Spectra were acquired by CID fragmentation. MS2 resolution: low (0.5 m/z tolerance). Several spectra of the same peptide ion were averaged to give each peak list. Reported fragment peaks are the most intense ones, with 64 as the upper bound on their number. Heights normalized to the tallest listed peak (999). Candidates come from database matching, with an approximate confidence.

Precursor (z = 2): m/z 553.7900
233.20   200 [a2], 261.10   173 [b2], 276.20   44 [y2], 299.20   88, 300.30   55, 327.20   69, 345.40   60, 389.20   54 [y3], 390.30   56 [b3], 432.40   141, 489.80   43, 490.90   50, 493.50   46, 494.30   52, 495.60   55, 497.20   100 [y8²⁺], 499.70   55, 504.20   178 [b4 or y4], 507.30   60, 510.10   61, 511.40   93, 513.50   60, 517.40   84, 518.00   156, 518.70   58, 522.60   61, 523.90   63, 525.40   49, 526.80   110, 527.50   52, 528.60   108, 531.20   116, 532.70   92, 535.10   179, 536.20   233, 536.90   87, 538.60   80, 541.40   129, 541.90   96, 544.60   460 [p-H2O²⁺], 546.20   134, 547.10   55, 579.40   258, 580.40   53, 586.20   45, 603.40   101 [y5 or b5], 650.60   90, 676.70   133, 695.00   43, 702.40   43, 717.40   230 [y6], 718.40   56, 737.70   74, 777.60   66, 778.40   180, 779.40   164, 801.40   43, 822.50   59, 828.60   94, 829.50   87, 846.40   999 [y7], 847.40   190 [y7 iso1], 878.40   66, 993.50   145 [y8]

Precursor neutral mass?
Subtract 1.00728 from the m/z and multiply the result by 2: 1105.565 Da.

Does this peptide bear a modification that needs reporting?
No reportable modification.

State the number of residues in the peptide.
The peptide is 9 residues long.

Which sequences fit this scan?
IFENVDIEK
P(correct): 0.99